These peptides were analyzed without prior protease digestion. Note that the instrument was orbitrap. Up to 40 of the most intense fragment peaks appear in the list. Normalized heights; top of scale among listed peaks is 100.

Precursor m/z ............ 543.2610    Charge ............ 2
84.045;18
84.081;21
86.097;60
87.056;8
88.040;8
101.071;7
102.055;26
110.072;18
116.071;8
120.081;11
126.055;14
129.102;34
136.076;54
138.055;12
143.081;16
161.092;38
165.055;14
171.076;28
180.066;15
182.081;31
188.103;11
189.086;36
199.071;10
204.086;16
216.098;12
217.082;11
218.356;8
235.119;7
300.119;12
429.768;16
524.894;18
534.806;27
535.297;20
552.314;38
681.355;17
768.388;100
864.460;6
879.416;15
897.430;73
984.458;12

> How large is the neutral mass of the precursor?
1084.507 Da [(m/z − 1.00728) × 2].

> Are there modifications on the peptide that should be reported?
No, nothing to report.

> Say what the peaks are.
84.045 immonium E-H2O
86.097 immonium L/I
102.055 immonium E
136.076 immonium Y
161.092 a(2)
171.076 b(2)-H2O
182.081 y(1)
189.086 b(2)
199.071 SE-H2O internal
217.082 SE internal
300.119 b(3)-H2O
552.314 y(4)
681.355 y(5)
768.388 y(6)
879.416 y(7)-H2O
897.430 y(7)
984.458 y(8)

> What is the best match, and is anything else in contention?
TSESETRLY
Chance of being right: 0.99
Other candidates: n/a

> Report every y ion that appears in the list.
y1, y4, y5, y6, y7 and y8.

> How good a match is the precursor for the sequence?
Since the calculated m/z is 543.2591, the error works out to +3.5 ppm.

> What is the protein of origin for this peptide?
Pleckstrin homology domain-containing family H member 2 (PLEKHH2, Q8IVE3), residues 77 to 85.

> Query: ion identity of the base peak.
That peak, m/z 768.388, is y(6): the last 6 residues (SETRLY), charge 1+.